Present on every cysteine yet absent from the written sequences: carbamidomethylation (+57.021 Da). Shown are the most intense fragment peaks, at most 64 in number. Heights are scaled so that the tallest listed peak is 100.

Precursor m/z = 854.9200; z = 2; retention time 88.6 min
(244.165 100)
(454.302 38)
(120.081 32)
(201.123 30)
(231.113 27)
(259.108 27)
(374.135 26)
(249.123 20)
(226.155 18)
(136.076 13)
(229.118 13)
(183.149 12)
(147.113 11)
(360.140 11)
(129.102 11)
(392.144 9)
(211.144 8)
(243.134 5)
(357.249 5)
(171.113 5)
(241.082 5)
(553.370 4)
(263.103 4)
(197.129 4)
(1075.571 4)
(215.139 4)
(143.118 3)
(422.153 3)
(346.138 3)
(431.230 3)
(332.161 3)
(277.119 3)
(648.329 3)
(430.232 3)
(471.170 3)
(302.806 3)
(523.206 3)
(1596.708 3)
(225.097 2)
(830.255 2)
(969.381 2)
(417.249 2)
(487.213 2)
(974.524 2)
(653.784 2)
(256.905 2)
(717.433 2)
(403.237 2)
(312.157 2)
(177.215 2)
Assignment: EFDLETEEYVPLPK [almost certain, 99%]
Chemical formula: C79H117N15O27
Bonds covered: 9 of 13
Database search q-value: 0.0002
Source protein: RuvB-like protein 1 (RVB1, Q03940)
Taxon: Saccharomyces cerevisiae
Neutral mass: 1707.825 Da
Specificity: one end was not made by the enzyme
Residues the ladder does not order: E1-F2, L4-E5, E7-Y9
Peak labels:
y1+ +K: 147.113
y2+ +P: 244.165
y3+ +L: 357.249
y4+ +P: 454.302
y5+ +V: 553.370
y8+ +EEY: 974.524
y9+ +T: 1075.571
b2+ +EF: 277.119
b3+ +D: 392.144
y1-H2O+: 129.102
y2-H2O+: 226.155
b2-H2O+: 259.108
b3-H2O+: 374.135
b4-H2O+: 487.213
a2+: 249.123
internal PL-CO: 183.149
internal VP: 197.129
internal DL-CO: 201.123
internal PL: 211.144
internal LE-CO: 215.139
internal DL: 229.118
internal LE: 243.134
internal FD: 263.103
internal ETE: 360.140
internal EEY: 422.153
internal TEEY: 523.206
immonium F: 120.081
immonium Y: 136.076

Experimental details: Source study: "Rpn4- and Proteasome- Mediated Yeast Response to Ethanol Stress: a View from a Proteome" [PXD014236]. Species: Saccharomyces cerevisiae. Digestion of the proteins employed trypsin. Measured on Q Exactive HF.